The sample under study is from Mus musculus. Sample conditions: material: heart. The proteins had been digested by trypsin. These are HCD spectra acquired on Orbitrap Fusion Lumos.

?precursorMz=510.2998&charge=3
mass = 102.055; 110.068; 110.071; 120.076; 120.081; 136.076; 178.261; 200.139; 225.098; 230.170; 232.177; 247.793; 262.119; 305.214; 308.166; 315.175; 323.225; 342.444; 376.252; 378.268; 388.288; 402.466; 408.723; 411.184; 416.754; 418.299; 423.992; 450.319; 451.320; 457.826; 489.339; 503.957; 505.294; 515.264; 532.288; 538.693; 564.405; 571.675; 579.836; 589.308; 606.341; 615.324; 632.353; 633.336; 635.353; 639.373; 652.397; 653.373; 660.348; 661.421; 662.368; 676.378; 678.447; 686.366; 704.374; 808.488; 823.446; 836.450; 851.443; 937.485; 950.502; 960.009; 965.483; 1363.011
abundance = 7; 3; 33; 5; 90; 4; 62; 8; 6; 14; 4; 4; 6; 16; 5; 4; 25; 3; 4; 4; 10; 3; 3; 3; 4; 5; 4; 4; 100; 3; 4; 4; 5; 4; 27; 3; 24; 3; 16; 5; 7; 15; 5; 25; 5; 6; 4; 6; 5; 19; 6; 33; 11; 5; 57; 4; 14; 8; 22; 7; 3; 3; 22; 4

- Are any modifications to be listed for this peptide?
  Yes (a TMTpro tag on K10).

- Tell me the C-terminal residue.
  Lysine (K)

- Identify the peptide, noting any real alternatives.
  RFLDTAFNLK[+304.2071]
Assignment confidence: confident, 99%

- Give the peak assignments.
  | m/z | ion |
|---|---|
| 451.320 | y(1) +K[+304.2071] |
| 564.405 | y(2) +L |
| 678.447 | y(3) +N |
| 532.288 | b(4) |
| 633.336 | b(5) +T |
| 704.374 | b(6) +A |
| 851.443 | b(7) +F |
| 965.483 | b(8) +N |
| 661.421 | y(3)-NH3 |
| 808.488 | y(4)-NH3 |
| 515.264 | b(4)-NH3 |
| 615.324 | b(5)-H2O |
| 308.166 | b(5)-H2O++ |
| 686.366 | b(6)-H2O |
| 676.378 | a(6) |
| 823.446 | a(7) |
| 937.485 | a(8) |
| 262.119 | internal FN |
| 120.081 | imm. F |
| 305.214 | intact tag |